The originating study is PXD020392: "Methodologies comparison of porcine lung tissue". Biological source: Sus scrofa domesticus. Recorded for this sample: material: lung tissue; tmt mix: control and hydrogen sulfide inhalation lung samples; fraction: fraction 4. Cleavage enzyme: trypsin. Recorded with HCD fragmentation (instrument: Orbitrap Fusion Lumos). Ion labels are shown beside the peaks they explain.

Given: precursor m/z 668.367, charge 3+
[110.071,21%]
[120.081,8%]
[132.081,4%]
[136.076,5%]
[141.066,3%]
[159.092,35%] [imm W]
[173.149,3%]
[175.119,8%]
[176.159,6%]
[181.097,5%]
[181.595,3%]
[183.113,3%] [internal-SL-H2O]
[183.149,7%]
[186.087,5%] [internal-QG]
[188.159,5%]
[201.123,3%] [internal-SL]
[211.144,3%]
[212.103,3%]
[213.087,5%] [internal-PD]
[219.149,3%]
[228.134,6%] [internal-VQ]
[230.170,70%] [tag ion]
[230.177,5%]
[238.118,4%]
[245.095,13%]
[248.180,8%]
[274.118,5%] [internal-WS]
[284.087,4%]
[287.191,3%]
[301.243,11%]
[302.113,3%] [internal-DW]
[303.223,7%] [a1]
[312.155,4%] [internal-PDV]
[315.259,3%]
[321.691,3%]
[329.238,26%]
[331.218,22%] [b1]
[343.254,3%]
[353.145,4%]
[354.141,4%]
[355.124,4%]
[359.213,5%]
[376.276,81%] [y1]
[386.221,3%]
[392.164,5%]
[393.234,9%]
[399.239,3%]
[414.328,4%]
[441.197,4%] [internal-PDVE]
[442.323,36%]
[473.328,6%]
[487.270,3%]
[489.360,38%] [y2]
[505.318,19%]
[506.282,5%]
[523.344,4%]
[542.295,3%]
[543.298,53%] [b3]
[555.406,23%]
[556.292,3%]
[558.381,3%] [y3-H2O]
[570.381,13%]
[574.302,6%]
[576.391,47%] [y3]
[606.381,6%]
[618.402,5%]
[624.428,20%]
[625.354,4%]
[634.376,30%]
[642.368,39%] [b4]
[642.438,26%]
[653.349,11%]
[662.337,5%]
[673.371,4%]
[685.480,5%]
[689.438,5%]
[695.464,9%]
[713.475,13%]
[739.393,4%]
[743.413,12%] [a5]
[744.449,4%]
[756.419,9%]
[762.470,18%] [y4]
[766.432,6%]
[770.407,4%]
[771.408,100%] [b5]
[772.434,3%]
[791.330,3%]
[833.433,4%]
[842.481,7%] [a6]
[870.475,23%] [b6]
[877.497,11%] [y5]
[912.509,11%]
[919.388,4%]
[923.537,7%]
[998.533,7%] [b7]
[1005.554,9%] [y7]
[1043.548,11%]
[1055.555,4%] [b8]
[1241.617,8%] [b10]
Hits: {"(+229.16)-TPDVEVQGADWSLK(+229.16)": "firm"}
Modified residues: a TMT 6/10/11-plex tag on the N-terminus and a TMT 6/10/11-plex tag on K14
Chemical formula: C84[13C]8H145N19[15N]2O28
Calculated monoisotopic mass: 2002.0777 Da
Bond coverage: 12 of 13
Precursor neutral mass: 2002.079 Da